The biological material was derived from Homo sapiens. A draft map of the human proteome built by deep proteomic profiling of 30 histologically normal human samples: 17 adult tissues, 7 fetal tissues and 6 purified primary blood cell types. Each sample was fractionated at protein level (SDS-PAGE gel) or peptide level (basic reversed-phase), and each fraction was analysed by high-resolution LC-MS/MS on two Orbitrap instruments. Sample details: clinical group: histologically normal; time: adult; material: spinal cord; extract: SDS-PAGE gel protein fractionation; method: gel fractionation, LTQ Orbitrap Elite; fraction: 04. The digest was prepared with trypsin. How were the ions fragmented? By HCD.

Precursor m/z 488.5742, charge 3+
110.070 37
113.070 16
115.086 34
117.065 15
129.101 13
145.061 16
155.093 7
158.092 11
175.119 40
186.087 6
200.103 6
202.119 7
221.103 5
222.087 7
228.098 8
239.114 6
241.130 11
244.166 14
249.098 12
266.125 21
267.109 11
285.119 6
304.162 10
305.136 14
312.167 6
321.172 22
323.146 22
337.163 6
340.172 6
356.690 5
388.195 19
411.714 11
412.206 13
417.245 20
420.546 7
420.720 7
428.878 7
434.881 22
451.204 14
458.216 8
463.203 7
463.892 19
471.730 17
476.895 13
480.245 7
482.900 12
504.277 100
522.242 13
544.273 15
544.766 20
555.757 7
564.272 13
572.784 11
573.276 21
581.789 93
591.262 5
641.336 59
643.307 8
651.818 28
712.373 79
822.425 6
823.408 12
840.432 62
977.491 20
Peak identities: 110.070 [H immonium], 117.065 [a2], 145.061 [b2], 158.092 [y1-NH3], 175.119 [y1], 186.087 [internal-GQ], 200.103 [internal-QA], 266.125 [internal-QH], 285.119 [b3-NH3], 304.162 [y2], 312.167 [y5-H2O++], 321.172 [y5++], 323.146 [internal-GQH], 337.163 [internal-HQA], 356.690 [y6++], 388.195 [y10+++], 411.714 [y7-H2O++], 412.206 [y7-NH3++], 417.245 [y3], 420.720 [y7++], 451.204 [internal-GQHQ], 480.245 [y8-H2O++], 482.900 [precursor-NH3+++], 504.277 [y4], 544.273 [y9-H2O++], 544.766 [y9-NH3++], 572.784 [y10-H2O++], 573.276 [y10-NH3++], 581.789 [y10++], 641.336 [y5], 651.818 [y11-NH3++], 712.373 [y6], 822.425 [y7-H2O], 823.408 [y7-NH3], 840.432 [y7], 977.491 [y8]
Candidate: GSR(+0.98)GQHQAHSLER (prob. 0.55); GSRGQ(+0.98)HQAHSLER (prob. 0.40)
Protein: Myelin proteolipid protein (PLP1, P60201) | Location: 125-137 | Organism: Homo sapiens | Measured neutral mass: 1462.701 Da